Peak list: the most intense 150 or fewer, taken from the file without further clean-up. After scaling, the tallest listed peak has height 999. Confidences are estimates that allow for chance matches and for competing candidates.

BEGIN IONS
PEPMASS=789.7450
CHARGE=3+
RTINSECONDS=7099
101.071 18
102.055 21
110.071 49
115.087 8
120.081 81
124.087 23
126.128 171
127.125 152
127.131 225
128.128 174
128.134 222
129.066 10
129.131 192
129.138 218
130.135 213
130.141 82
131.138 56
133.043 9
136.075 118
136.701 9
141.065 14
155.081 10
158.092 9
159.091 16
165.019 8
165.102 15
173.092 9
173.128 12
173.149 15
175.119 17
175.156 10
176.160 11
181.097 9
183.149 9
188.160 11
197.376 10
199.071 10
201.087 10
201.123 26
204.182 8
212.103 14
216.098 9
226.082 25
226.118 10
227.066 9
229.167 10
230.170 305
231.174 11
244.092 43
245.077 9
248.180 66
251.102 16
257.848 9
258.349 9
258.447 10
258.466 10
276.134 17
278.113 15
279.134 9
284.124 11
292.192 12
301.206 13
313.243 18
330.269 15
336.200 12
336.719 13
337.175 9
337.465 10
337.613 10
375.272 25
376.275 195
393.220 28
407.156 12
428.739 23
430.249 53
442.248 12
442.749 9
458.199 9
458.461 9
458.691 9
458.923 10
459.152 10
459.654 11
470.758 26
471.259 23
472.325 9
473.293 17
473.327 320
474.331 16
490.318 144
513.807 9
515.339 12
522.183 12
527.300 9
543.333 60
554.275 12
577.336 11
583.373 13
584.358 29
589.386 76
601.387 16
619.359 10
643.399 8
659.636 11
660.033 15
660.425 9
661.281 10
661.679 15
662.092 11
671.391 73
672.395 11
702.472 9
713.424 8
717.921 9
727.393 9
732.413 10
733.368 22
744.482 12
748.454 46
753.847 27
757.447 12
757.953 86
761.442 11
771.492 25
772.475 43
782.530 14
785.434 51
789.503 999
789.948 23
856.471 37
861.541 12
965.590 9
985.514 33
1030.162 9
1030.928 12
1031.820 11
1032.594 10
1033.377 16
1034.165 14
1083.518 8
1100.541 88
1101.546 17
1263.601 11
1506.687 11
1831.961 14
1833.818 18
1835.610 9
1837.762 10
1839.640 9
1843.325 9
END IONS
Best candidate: (tmt)-AEIQNAEDYNEIFQPK(tmt)
Chance of being right: 99%
PTMs: a TMT 6/10/11-plex tag on the N-terminus and a TMT 6/10/11-plex tag on K16
Chemical formula: C100[13C]8H165N23[15N]2O34
Calculated mass: 2366.2160 Da
Precursor error: -1.2 ppm
Intensity explained: 58%
Bonds covered: 14 of 15
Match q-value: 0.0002
Protein match: Katanin p80 WD40 repeat-containing subunit B1 (Katnb1, Q8BG40)
Residues the ladder does not order: N10-E11
Ion assignments:
m/z 101.071: immonium Q
m/z 102.055: immonium E
m/z 120.081: immonium F
m/z 126.128: tag reporter
m/z 127.125: tag reporter
m/z 127.131: tag reporter
m/z 128.128: tag reporter
m/z 128.134: tag reporter
m/z 129.131: tag reporter
m/z 129.138: tag reporter
m/z 130.135: tag reporter
m/z 130.141: tag reporter
m/z 131.138: tag reporter
m/z 136.075: immonium Y
m/z 173.092: int(AE-CO)
m/z 201.087: int(AE)
m/z 216.098: int(NE-CO)
m/z 226.082: int(NE-H2O)
m/z 226.118: int(QP)
m/z 227.066: int(ED-H2O)
m/z 230.170: cleaved tag
m/z 231.174: cleaved tag iso1
m/z 244.092: int(NE)
m/z 245.077: int(ED)
m/z 276.134: int(FQ)
m/z 278.113: int(YN)
m/z 301.206: b(1)
m/z 376.275: y(1)
m/z 407.156: int(YNE)
m/z 430.249: b(2)
m/z 473.327: y(2)
m/z 474.331: y(2) iso1
m/z 515.339: a(3)
m/z 522.183: int(EDYN)
m/z 543.333: b(3)
m/z 583.373: y(3)-H2O
m/z 584.358: y(3)-NH3
m/z 601.387: y(3)
m/z 643.399: a(4)
m/z 671.391: b(4)
m/z 672.395: b(4) iso1
m/z 748.454: y(4)
m/z 785.434: b(5)
m/z 856.471: b(6)
m/z 861.541: y(5)
m/z 985.514: b(7)
m/z 1083.518: b(8)-NH3
m/z 1100.541: b(8)
m/z 1101.546: b(8) iso1
m/z 1263.601: b(9)
m/z 1506.687: b(11)

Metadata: In terms of species, the sample is from Mus musculus. Experimental condition: material: primary lung fibroblasts; tmt channels: control, hypoosmotic, hyperosmotic, low temperature, high temperature (duplicates) mixed in one run. Proteolysis was carried out with trypsin. Instrument: Q Exactive, HCD.